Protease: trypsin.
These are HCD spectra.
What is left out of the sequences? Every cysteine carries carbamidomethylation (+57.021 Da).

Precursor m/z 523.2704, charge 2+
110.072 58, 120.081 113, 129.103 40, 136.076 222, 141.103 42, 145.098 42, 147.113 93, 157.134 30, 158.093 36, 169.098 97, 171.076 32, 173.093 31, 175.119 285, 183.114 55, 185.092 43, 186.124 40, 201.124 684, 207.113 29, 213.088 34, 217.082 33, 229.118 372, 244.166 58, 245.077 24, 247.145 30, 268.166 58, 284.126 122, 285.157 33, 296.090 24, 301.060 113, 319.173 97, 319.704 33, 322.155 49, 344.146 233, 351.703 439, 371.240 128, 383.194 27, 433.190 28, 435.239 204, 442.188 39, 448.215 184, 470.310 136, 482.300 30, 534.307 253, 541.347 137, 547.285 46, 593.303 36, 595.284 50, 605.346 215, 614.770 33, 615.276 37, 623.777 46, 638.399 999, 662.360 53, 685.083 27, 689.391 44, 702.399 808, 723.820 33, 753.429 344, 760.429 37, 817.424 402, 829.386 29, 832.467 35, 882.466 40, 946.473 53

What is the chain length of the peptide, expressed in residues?
Residue count: 9.

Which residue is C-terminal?
R (arginine).

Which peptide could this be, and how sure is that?
VEDPAVIM(+15.99)R (99%)

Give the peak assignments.
internal PA-CO 141.103
y1-NH3 158.093
internal PA 169.098
y1 175.119
internal DP-CO 185.092
a2 201.124
internal DP 213.088
internal ED-CO 217.082
b2 229.118
internal ED 245.077
internal PAV 268.166
internal DPA 284.126
y6-CH4SO++ 319.704
y2 322.155
b3 344.146
y6++ 351.703
y3-CH4SO 371.240
internal DPAV 383.194
y3 435.239
y4-CH4SO 470.310
y4 534.307
y5-CH4SO 541.347
y5 605.346
y6-CH4SO 638.399
y6 702.399
y7-CH4SO 753.429
y7 817.424
y8-CH4SO 882.466
y8 946.473

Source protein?
Rho GTPase-activating protein 25 (ARHGAP25, P42331), residues 325 to 333.

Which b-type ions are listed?
b2 and b3.

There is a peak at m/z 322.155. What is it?
m/z 322.155 is identified as y2, representing the last 2 residues (MR), charge 1+.

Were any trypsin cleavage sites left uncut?
No.